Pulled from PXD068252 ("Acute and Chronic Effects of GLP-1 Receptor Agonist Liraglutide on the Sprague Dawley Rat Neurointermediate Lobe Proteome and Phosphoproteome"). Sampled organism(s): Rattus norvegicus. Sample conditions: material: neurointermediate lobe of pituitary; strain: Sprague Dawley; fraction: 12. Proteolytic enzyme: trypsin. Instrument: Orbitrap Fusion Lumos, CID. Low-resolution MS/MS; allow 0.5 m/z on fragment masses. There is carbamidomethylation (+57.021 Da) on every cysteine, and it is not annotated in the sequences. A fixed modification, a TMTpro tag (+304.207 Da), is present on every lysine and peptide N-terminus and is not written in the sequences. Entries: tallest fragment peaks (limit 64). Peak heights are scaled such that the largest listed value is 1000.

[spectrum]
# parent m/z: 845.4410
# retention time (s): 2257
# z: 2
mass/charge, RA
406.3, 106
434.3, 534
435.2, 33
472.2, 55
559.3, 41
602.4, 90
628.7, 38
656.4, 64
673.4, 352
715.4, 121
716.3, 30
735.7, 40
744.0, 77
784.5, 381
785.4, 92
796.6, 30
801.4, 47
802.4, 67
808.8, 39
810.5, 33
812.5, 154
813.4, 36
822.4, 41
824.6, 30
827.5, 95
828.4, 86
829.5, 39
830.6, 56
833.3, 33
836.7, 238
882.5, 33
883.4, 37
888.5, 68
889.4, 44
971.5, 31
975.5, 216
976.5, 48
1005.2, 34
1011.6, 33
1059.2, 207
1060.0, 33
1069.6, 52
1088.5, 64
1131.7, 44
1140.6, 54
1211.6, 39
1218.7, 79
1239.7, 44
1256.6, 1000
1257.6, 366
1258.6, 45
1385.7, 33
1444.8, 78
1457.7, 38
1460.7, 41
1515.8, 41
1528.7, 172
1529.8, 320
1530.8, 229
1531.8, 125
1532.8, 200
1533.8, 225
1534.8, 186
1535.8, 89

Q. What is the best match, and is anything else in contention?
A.
#1 EPAISSQNSPEAR [very high]

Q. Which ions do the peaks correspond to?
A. y(12) = 1256.6 | b(1) = 434.3 | b(5)-H2O = 784.5 | y(12) M+1 = 1257.6 | y(6) = 673.4 | precursor-H2O^2 = 836.7 | y(9) = 975.5 | b(4) = 715.4 | a(1) = 406.3 | b(5)-H2O M+1 = 785.4 | b(3) = 602.4 | b(9) = 1218.7 | b(11) = 1444.8 | y(8) = 888.5 | b(5) = 802.4 | y(10) = 1088.5 | y(4) = 472.2 | y(9) M+1 = 976.5 | y(7) = 801.4 | y(12)-NH3 = 1239.7 | b(8) = 1131.7 | b(12) = 1515.8 | y(5) = 559.3 | b(1) M+1 = 435.2 | b(4) M+1 = 716.3

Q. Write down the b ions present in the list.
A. b1, b3, b4, b5, b8, b9, b11 and b12.

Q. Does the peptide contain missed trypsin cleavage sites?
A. No.

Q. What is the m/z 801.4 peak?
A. m/z 801.4 is y(7): the last 7 residues (QNSPEAR), charge 1+.